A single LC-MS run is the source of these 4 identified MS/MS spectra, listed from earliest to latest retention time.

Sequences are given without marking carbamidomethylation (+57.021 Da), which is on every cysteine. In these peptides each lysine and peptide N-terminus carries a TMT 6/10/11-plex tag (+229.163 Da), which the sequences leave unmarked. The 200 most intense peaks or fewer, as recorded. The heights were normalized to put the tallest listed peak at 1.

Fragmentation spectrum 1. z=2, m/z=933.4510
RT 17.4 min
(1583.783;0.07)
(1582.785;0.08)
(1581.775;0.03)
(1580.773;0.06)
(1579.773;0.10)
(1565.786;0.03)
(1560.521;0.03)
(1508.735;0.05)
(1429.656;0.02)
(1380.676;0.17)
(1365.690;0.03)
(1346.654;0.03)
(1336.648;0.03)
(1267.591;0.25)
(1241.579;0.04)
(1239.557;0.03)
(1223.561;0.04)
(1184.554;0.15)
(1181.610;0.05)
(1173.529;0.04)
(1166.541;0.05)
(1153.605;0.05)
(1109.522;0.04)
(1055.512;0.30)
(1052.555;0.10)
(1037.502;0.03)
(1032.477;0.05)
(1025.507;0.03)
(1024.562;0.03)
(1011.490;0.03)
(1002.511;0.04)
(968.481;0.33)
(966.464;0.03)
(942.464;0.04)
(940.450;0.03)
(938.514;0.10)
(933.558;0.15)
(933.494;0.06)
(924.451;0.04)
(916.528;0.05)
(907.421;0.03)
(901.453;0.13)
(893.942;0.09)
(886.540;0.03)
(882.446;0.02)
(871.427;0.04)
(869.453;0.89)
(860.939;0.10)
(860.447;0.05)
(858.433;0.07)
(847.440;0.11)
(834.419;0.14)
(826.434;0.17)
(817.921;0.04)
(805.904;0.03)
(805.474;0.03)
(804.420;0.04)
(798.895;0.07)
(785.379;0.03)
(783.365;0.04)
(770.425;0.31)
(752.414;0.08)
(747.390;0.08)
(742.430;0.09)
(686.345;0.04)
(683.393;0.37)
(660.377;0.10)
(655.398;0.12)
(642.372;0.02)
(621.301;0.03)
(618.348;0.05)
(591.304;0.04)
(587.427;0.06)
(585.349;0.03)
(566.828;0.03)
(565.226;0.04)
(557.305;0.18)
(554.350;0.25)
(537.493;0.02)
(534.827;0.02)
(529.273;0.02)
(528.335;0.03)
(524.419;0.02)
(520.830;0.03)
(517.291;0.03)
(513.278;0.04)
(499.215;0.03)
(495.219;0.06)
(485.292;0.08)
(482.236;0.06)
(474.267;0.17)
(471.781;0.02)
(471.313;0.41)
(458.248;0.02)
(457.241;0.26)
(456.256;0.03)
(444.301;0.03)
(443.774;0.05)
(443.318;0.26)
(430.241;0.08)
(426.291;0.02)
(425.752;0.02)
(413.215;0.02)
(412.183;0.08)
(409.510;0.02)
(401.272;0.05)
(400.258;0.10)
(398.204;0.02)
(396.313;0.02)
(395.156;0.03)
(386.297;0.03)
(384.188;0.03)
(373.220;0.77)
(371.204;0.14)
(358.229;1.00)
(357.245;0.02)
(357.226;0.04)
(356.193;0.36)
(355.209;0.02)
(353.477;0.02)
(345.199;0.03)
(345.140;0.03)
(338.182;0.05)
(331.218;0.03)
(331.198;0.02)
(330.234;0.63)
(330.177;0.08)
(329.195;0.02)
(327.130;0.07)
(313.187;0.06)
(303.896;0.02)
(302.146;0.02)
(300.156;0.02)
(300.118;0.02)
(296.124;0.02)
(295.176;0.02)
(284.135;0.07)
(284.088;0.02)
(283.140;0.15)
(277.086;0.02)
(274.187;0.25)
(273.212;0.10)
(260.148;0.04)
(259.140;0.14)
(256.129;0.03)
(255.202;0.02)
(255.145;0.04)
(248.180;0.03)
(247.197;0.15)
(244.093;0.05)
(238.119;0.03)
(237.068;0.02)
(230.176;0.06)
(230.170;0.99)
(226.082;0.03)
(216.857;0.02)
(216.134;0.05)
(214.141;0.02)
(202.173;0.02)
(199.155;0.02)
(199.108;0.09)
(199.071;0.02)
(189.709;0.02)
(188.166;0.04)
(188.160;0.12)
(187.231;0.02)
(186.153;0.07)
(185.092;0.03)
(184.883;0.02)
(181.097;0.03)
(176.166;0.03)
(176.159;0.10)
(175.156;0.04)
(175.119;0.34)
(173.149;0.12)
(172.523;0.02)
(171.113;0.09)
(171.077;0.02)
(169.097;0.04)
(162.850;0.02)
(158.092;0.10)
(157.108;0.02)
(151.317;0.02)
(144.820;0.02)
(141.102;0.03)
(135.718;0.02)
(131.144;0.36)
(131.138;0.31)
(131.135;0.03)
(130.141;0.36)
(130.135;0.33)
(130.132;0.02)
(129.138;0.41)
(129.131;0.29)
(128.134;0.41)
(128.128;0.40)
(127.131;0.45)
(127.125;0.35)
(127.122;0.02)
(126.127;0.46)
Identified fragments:
  358.229 b1
  230.170 whole tag
  373.220 y3
  330.234 a1
  126.127 reporter
  127.131 reporter
  129.138 reporter
  128.134 reporter
  471.313 b2
  128.128 reporter
  683.393 b4-CH4SO
  356.193 y3-NH3
  130.141 reporter
  131.144 reporter
  127.125 reporter
  175.119 y1
  130.135 reporter
  968.481 y9-CH4SO
  770.425 b5-CH4SO
  131.138 reporter
  1055.512 y10-CH4SO
  129.131 reporter
  457.241 y4-NH3
  443.318 a2
  554.350 b3-CH4SO
  557.305 y5-CH4SO
  474.267 y4
  1184.554 y11-CH4SO
  283.140 PAN internal
  259.140 y2-NH3
  834.419 b5
  901.453 prec-CH4SO^2
  938.514 b7-CH4SO
  1052.555 b8-CH4SO
  158.092 y1-NH3
  412.183 PANE internal
  747.390 b4
  618.348 b3
  1032.477 y9
  1002.511 b7
  871.427 y8-CH4SO
  686.345 y6-CH4SO
  924.451 prec-H2O^2
  238.119 SPA-H2O internal
  456.256 y4-H2O
  621.301 y5
  256.129 SPA internal
  131.135 reporter
  127.122 reporter
  300.156 TPT internal
  355.209 y3-H2O
  157.108 y1-H2O
  458.248 y4-NH3 isotope
  130.132 reporter
Peptide: QLM(+15.99)ESPANEM(+15.99)TPTR
Reliability: 99%
Modified residues: oxidation on M3 and oxidation on M10
Share of listed intensity explained: 62%
Bonds covered: 10 of 13
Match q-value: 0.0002
Species: Rattus norvegicus

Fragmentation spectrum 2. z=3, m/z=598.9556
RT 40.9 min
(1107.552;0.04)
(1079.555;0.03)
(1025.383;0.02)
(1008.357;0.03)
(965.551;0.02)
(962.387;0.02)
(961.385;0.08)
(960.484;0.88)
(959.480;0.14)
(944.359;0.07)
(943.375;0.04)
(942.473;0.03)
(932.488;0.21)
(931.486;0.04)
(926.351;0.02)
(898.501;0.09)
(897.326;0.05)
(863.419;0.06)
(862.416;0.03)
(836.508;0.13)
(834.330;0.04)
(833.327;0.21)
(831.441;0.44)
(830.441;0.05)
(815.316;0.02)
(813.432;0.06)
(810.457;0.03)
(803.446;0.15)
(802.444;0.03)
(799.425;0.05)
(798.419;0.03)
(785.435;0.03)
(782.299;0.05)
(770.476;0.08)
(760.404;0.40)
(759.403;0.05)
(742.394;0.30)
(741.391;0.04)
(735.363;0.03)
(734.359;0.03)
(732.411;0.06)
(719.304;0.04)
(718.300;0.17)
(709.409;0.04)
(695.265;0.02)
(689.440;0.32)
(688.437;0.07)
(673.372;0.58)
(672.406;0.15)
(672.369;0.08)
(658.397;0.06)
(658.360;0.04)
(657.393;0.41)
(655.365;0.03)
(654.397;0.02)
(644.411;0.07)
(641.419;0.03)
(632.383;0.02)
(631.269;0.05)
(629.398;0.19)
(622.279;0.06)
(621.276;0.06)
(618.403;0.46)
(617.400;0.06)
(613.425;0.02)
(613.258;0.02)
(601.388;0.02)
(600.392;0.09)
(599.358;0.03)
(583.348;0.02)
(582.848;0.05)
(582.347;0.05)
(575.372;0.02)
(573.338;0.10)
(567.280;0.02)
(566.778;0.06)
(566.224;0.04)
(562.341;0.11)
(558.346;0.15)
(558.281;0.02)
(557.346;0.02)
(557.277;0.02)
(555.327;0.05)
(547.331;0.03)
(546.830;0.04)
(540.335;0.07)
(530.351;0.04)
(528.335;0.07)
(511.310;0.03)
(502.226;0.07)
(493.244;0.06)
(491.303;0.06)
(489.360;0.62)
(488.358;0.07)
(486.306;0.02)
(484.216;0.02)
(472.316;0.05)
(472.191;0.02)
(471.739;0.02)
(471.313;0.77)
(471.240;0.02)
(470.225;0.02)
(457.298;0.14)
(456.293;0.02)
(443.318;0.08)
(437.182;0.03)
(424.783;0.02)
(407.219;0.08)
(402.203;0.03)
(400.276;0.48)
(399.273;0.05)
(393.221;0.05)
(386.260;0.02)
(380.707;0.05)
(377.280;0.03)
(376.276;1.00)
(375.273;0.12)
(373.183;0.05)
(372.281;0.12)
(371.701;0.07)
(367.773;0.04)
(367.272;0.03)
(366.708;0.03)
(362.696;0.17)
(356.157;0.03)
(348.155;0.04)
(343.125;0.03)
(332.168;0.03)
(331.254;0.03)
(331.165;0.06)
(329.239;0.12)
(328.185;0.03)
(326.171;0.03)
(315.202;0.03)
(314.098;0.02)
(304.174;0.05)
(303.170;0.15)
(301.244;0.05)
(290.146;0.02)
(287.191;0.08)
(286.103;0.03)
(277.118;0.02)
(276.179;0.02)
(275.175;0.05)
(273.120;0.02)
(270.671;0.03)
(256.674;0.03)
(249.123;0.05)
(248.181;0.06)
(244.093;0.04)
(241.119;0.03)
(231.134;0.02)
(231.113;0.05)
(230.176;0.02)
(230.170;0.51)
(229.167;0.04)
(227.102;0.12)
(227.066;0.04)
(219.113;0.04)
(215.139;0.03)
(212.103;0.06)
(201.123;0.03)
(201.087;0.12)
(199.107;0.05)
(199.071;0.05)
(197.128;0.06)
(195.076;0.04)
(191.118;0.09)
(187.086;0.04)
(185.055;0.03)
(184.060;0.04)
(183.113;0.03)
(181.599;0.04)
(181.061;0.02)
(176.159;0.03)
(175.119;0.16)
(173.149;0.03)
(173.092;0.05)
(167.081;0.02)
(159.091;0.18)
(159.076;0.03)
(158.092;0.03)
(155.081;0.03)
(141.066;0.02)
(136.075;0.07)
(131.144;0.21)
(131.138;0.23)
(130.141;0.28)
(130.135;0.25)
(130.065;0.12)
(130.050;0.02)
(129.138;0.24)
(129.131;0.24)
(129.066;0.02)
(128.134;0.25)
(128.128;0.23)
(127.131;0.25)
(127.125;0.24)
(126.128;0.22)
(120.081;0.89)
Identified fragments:
  471.313 b3
  230.170 whole tag
  400.276 b2
  657.393 b4
  130.141 reporter
  128.134 reporter
  130.135 reporter
  127.131 reporter
  127.125 reporter
  129.131 reporter
  129.138 reporter
  128.128 reporter
  131.138 reporter
  126.128 reporter
  131.144 reporter
  833.327 y7-CH4SO
  629.398 a4
  159.091 Imm-W
  718.300 y6-CH4SO
  175.119 y1
  329.239 b1
  372.281 a2
  961.385 y8-CH4SO
  770.476 b5
  443.318 a3
  502.226 y4-CH4SO
  658.397 b4 isotope
  301.244 a1
  631.269 y5-CH4SO
  373.183 y3-CH4SO
  897.326 y7
  782.299 y6
  472.316 b3 isotope
  566.224 y4
  834.330 y7-CH4SO isotope
  719.304 y6-CH4SO isotope
  437.182 y3
  1008.357 y8-NH3
  158.092 y1-NH3
  290.146 y2
  273.120 y2-NH3
  1025.383 y8
  695.265 y5
  962.387 y8-CH4SO isotope
Peptide: VAAWLQDSEEM(+15.99)DR
Reliability: 99%
Modified residues: oxidation on M11
Share of listed intensity explained: 35%
Bonds covered: 12 of 12
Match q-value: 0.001
Species: Rattus norvegicus

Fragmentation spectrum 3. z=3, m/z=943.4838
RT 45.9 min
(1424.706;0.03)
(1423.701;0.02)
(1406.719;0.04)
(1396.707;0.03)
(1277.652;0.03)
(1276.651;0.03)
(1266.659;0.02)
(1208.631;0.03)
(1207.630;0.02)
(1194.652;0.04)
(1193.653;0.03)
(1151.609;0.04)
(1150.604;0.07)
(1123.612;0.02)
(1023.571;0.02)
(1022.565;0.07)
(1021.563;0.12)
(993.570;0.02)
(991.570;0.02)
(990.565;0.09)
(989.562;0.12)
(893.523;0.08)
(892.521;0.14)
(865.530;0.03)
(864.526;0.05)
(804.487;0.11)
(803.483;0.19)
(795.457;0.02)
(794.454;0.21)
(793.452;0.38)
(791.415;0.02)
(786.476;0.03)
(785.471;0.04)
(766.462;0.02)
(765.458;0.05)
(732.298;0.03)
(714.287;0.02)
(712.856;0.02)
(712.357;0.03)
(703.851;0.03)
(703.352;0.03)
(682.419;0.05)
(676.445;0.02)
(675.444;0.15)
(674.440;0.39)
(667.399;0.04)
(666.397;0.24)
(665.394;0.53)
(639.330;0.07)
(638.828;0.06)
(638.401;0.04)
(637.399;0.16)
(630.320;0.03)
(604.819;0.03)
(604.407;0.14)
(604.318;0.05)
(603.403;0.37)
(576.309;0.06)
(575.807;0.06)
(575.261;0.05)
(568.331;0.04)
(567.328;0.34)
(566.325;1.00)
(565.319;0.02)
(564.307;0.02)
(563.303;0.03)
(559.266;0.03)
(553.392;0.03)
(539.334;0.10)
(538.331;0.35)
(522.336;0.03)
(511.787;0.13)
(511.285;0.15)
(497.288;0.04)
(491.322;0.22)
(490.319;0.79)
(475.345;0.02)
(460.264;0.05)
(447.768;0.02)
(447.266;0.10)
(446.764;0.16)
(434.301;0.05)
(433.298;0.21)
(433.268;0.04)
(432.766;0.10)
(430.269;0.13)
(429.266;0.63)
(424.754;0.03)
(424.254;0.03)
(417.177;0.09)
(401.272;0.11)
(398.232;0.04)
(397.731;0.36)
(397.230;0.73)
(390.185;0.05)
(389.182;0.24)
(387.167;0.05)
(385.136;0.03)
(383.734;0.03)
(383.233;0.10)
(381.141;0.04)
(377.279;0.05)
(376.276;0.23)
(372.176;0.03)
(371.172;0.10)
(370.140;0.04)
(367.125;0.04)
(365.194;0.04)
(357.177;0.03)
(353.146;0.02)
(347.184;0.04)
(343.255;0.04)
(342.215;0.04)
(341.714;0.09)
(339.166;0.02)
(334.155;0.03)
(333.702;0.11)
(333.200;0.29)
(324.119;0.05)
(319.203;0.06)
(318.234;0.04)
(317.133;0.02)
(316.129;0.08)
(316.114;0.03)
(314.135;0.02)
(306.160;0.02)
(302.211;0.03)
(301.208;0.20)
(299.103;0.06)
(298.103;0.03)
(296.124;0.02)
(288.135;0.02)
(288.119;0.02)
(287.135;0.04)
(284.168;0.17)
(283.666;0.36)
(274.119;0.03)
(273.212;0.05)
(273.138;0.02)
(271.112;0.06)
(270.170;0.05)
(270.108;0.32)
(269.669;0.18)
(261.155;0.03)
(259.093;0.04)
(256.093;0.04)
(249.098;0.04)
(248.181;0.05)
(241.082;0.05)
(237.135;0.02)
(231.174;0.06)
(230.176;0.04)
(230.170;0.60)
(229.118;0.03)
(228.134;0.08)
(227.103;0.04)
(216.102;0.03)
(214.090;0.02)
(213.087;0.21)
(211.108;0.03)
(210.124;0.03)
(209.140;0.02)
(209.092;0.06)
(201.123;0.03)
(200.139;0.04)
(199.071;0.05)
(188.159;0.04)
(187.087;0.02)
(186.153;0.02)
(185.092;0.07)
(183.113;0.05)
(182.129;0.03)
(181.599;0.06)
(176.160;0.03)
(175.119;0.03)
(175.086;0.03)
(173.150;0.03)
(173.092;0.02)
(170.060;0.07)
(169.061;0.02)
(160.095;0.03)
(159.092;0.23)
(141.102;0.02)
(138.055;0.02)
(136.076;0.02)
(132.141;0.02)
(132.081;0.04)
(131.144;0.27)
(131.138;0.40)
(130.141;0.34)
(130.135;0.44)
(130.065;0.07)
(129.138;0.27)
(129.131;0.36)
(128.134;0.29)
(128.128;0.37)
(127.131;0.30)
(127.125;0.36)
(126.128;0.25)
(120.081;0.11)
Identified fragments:
  566.325 b3
  490.319 y3
  397.230 b5^2
  429.266 b2
  230.170 whole tag
  665.394 b4
  130.135 reporter
  131.138 reporter
  674.440 y5
  793.452 b5
  603.403 y4
  128.128 reporter
  283.666 b3^2
  127.125 reporter
  397.731 b5^2 isotope
  129.131 reporter
  538.331 a3
  130.141 reporter
  567.328 b3 isotope
  270.108 PDG internal
  127.131 reporter
  333.200 b4^2
  128.134 reporter
  129.138 reporter
  131.144 reporter
  126.128 reporter
  666.397 b4 isotope
  159.092 Imm-W
  376.276 y1
  491.322 y3 isotope
  794.454 b5 isotope
  213.087 PD internal
  433.298 y2
  301.208 b1
  803.483 y6
  284.168 b3^2 isotope
  446.764 b6^2
  637.399 a4
  511.285 b7^2
  675.444 y5 isotope
  604.407 y4 isotope
  892.521 b6
  430.269 b2 isotope
  511.787 b7^2 isotope
  1021.563 b7
  989.562 y7
  401.272 a2
  804.487 y6 isotope
  333.702 b4^2 isotope
  120.081 Imm-F
  447.266 b6^2 isotope
  539.334 a3 isotope
  417.177 PDGF internal
  990.565 y7 isotope
  228.134 VQ internal
  316.129 WE internal
  893.523 b6 isotope
  1022.565 b7 isotope
  1150.604 b8
  639.330 b10-H2O^2 isotope
  185.092 PD-CO internal
  575.807 b8^2
  209.092 EP-H2O internal
  576.309 b8^2 isotope
  638.828 b10-H2O^2
  271.112 PDG internal isotope
  231.174 whole tag isotope
  273.212 a1
  434.301 y2 isotope
  765.458 a5
  241.082 EE-H2O internal
  604.318 b9^2
  377.279 y1 isotope
  864.526 a6
  387.167 WEA internal
  398.232 b5^2 2nd isotope
  227.103 EP internal
  667.399 b4 2nd isotope
  365.194 QHV internal
  785.471 y6-H2O
  200.139 VQ-CO internal
  568.331 b3 2nd isotope
  1151.609 b8 isotope
  638.401 a4 isotope
  259.093 EE internal
  1277.652 b10-H2O isotope
  160.095 Imm-W isotope
  201.123 VE-CO internal
  1208.631 b9 isotope
  865.530 a6 isotope
  302.211 b1 isotope
  703.851 b11-H2O^2 isotope
  357.177 QVE internal
  604.819 b9^2 isotope
  316.114 EEG internal
  786.476 y6-H2O isotope
  229.118 VE internal
  1276.651 b10-H2O
  1424.706 b11 isotope
  732.298 PDGFWE internal
  211.108 VE-H2O internal
  703.352 b11-H2O^2
  298.103 EEG-H2O internal
  334.155 FW internal
  712.357 b11^2
  1193.653 y9
  766.462 a5 isotope
  237.135 HV internal
  1423.701 b11
  795.457 b5 2nd isotope
  676.445 y5 2nd isotope
  1207.630 b9
  993.570 a7
  447.768 b6^2 2nd isotope
  339.166 QVE-H2O internal
  306.160 FW-CO internal
  317.133 WE internal isotope
  296.124 SEP-H2O internal
  991.570 y7 2nd isotope
  712.856 b11^2 isotope
  1023.571 b7 2nd isotope
  132.141 reporter isotope
  288.135 WE-CO internal
  214.090 PD internal isotope
  209.140 HV-CO internal
  314.135 SEP internal
Peptide: AQHVQVEEGSEPDGFWEALGGK
Reliability: 99%
Modified residues: only the fixed ones
Share of listed intensity explained: 85%
Bonds covered: 18 of 21
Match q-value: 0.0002
Species: Rattus norvegicus

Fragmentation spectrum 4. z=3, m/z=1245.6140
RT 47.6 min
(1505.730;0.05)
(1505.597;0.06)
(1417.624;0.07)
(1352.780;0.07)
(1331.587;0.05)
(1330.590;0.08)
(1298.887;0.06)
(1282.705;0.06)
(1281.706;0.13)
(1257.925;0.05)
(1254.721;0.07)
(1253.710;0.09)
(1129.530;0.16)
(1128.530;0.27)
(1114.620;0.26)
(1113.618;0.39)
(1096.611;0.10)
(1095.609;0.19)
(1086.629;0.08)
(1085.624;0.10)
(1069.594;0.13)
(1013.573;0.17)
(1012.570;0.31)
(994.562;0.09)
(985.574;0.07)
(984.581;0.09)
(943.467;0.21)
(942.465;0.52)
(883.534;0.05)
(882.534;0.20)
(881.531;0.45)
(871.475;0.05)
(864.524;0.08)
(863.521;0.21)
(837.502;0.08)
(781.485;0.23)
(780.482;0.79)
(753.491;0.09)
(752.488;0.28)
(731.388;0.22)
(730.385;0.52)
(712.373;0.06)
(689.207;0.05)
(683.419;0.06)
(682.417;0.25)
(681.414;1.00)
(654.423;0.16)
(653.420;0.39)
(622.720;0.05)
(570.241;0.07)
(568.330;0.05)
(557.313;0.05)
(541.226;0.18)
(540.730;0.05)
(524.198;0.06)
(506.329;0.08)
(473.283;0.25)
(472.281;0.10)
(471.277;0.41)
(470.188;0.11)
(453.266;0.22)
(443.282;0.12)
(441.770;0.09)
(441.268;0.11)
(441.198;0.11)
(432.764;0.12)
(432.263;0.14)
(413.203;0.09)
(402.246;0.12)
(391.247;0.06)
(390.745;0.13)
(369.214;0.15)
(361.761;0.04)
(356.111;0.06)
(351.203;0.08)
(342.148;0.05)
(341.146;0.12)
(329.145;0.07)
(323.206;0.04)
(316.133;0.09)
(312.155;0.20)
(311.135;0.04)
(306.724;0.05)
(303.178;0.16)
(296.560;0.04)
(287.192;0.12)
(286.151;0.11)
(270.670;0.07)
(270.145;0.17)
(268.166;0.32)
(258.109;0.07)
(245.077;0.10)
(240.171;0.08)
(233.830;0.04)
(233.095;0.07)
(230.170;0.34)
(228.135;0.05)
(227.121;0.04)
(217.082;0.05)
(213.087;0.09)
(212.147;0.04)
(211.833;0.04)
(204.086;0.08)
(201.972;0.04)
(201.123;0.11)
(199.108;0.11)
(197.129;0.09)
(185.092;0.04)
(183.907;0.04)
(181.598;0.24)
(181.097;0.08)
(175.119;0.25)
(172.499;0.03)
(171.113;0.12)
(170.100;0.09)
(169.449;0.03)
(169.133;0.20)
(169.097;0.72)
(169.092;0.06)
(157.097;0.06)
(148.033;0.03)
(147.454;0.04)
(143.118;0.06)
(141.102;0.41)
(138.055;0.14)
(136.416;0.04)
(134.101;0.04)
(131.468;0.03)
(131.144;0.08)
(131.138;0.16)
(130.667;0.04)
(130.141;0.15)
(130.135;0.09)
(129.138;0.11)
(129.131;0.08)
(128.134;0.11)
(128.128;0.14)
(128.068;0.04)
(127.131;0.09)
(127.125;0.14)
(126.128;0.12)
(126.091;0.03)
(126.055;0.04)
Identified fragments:
  681.414 b5
  780.482 b6
  169.097 PA internal
  730.385 y6
  942.465 y8
  881.531 b7
  141.102 PA-CO internal
  471.277 b3
  1113.618 b9
  653.420 a5
  230.170 whole tag
  268.166 PAV internal
  1012.570 b8
  752.488 a6
  1128.530 y10
  1114.620 b9 isotope
  175.119 y1
  473.283 y4
  682.417 b5 isotope
  781.485 b6 isotope
  453.266 b3-H2O
  731.388 y6 isotope
  863.521 b7-H2O
  943.467 y8 isotope
  312.155 PVD internal
  169.133 VP-CO internal
  882.534 b7 isotope
  1095.609 b9-H2O
  541.226 PDQEA internal
  270.145 TPA internal
  1013.573 b8 isotope
  654.423 a5 isotope
  303.178 y2
  1129.530 y10 isotope
  131.138 reporter
  130.141 reporter
  369.214 TPAV internal
  127.125 reporter
  128.128 reporter
  1281.706 b11
  341.146 PDQ internal
  126.128 reporter
  287.192 b1
  443.282 a3
  402.246 y3
  171.113 AV internal
  128.134 reporter
  129.138 reporter
  286.151 y2-NH3
  199.108 TP internal
  201.123 VT internal
  441.198 PVDE internal
  470.188 EPDQ internal
  1096.611 b9-H2O isotope
  1085.624 a9
  245.077 DE internal
  472.281 b3 isotope
  984.581 a8
  994.562 b8-H2O
  130.135 reporter
  413.203 TPVD internal
  127.131 reporter
  753.491 a6 isotope
  170.100 PA internal isotope
  1253.710 a11
  197.129 VP internal
  213.087 PD internal
  129.131 reporter
  1330.590 y12
  864.524 b7-H2O isotope
  131.144 reporter
  181.097 TP-H2O internal
  1086.629 a9 isotope
  1254.721 a11 isotope
  233.095 TM internal
  570.241 PVDEE internal
  1417.624 y13
  329.145 QEA internal
  258.109 QE internal
  1282.705 b11 isotope
  683.419 b5 2nd isotope
  712.373 y6-H2O
  157.097 PS-CO internal
  143.118 AV-CO internal
  1331.587 y12 isotope
  228.135 VQ internal
  883.534 b7 2nd isotope
  217.082 ES internal
  568.330 b4
  342.148 PDQ internal isotope
  185.092 PS internal
  311.135 QEA-H2O internal
Peptide: GPSPLVTMTPAVPAVTPVDEESSDGEPDQEAVQR
Reliability: 99%
Modified residues: only the fixed ones
Share of listed intensity explained: 83%
Bonds covered: 18 of 33
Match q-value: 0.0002
Species: Rattus norvegicus

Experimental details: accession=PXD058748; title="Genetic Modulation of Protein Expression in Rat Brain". The origin of the sample is Rattus norvegicus. Protein digestion was performed with trypsin. Data were collected with HCD fragmentation on Orbitrap Fusion.